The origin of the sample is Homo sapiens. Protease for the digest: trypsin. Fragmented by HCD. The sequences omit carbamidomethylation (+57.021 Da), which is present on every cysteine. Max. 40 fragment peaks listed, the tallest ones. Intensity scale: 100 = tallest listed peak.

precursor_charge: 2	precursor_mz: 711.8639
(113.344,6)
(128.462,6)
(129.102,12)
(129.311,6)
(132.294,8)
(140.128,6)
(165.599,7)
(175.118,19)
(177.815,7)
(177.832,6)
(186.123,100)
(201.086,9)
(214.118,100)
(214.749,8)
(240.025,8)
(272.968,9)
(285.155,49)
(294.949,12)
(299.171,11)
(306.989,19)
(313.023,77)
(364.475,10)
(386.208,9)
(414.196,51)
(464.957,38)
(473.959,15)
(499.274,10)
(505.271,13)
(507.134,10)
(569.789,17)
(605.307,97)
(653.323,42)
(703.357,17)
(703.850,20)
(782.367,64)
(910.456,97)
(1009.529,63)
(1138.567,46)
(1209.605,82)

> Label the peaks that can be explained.
y1 175.118 | y5 653.323 | y6 782.367 | y7 910.456 | y8 1009.529 | y8 2+ 505.271 | y9 1138.567 | y9 2+ 569.789 | y10 1209.605 | y10 2+ 605.307 | b2 214.118 | b3 285.155 | b4 414.196 | a2 186.123 | int. AE 201.086

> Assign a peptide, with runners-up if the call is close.
NVAEVKEYVSER 99%

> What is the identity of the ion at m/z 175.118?
The peak at m/z 175.118 is the ion y1, which here means the last residue (R), charge 1+.

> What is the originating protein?
Cytochrome P450 2E1 (CYP2E1, P05181), residues 238 to 249.

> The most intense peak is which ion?
At m/z 186.123: a2, corresponding to the first 2 residues (NV), charge 1+, minus CO.

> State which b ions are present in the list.
b2, b3 and b4.